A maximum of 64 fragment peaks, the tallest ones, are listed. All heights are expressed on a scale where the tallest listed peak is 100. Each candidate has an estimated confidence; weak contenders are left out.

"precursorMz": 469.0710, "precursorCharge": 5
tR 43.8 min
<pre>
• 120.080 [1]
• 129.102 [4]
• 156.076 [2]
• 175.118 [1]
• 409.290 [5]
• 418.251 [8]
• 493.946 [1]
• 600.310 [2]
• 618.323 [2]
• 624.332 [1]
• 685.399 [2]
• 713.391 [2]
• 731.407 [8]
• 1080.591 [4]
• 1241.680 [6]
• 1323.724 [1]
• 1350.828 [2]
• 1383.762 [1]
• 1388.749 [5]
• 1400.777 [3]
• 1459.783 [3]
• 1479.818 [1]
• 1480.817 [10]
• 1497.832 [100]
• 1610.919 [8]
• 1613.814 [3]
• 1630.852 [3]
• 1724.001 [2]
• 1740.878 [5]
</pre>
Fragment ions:
y1: 175.118
y3: 418.251
y11: 1400.777
y12: 1497.832
y13: 1610.919
y14: 1724.001
b6: 618.323
b7: 731.407
y11-NH3: 1383.762
y12-H2O: 1479.818
y12-NH3: 1480.817
b6-H2O: 600.310
b7-H2O: 713.391
F immonium: 120.080
Potential peptides:
  KFPSGTLIPNGKRIIWDSRR (0.90)
Modified residues: none; Molecular formula: C106H173N33O27; Precursor mass error: +0.3 ppm; Intensity explained: 76%; Cleavages seen: 6 of 19; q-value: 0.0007; Protein: Vascular endothelial growth factor receptor 1 (FLT1, A0AAA9SN20); Residues: 302-321

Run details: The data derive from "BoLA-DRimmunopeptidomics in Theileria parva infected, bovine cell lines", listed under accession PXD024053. Organism of origin: Bos taurus. Protease treatment was omitted before the peptides were measured.